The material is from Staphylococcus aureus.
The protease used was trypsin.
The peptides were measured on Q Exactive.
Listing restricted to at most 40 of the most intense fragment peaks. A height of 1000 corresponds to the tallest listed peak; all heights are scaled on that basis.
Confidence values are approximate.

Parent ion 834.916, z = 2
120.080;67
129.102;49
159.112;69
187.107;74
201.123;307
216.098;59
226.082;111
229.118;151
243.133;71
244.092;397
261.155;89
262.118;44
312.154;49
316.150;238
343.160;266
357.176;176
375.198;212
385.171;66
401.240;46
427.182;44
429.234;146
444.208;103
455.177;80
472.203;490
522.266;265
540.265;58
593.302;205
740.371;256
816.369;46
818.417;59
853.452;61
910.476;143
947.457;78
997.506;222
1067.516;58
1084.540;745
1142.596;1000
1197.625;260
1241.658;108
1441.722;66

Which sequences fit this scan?
DINEISSGIFAFNNK
Confidence: 99%

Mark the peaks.
261.155 = y2; 375.198 = y3; 522.266 = y4; 593.302 = y5; 740.371 = y6; 853.452 = y7; 910.476 = y8; 997.506 = y9; 1084.540 = y10; 1197.625 = y11; 229.118 = b2; 343.160 = b3; 472.203 = b4; 816.369 = b8; 129.102 = y1-H2O; 1067.516 = y10-NH3; 455.177 = b4-NH3; 201.123 = a2; 444.208 = a4; 216.098 = NE-CO internal; 226.082 = NE-H2O internal; 243.133 = EI internal; 244.092 = NE internal; 262.118 = FN internal; 357.176 = INE internal; 120.080 = immonium F

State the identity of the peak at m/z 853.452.
m/z 853.452 corresponds to y7, i.e. the last 7 residues (IFAFNNK), charge 1+.

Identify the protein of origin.
Bifunctional protein GlmU (glmU, Q99WA4), residues 164 to 178.

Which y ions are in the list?
y2, y3, y4, y5, y6, y7, y8, y9, y10 and y11.